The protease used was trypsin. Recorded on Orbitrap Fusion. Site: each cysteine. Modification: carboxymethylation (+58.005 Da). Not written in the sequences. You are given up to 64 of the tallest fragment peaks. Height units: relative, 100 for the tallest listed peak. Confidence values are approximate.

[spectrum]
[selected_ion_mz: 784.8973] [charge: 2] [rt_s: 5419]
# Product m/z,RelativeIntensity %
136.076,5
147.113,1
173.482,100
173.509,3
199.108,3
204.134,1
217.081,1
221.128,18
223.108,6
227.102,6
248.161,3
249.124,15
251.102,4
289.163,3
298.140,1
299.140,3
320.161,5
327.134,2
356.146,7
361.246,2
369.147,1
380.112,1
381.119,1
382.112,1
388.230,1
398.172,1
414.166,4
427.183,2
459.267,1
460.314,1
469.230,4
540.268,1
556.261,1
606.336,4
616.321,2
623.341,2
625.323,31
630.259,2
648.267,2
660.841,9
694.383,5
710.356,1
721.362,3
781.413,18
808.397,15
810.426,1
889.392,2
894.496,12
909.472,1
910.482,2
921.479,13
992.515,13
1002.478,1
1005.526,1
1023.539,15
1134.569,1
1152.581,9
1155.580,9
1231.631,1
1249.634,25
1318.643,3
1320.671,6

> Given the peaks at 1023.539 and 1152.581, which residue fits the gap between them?
Gap: 129.042 | Match: glutamate (E) | Residue mass: 129.043

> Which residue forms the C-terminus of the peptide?
K, that is, lysine.

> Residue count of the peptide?
14 residues long.

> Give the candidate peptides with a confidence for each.
1) TFAPEEISAM[Dioxidation]VLTK [0.90]

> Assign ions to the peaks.
  147.11 y1
  199.11 int PE-CO
  221.13 a2
  227.10 int PE
  248.16 y2
  249.12 b2
  298.14 int APE
  320.16 b3
  356.15 int PEE
  361.25 y3
  427.18 int APEE
  460.31 y4
  469.23 int PEEI
  556.26 int PEEIS
  616.32 y11-H2O^2
  623.34 y5
  625.32 y11^2
  660.84 y12^2
  694.38 y6
  781.41 y7
  894.50 y8
  1005.53 y9-H2O
  1023.54 y9
  1134.57 y10-H2O
  1152.58 y10
  1231.63 y11-H2O
  1249.63 y11
  1320.67 y12

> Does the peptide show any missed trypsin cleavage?
No.

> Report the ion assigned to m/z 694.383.
That's y6 at m/z 694.383, in other words the last 6 residues (AMVLTK), charge 1+.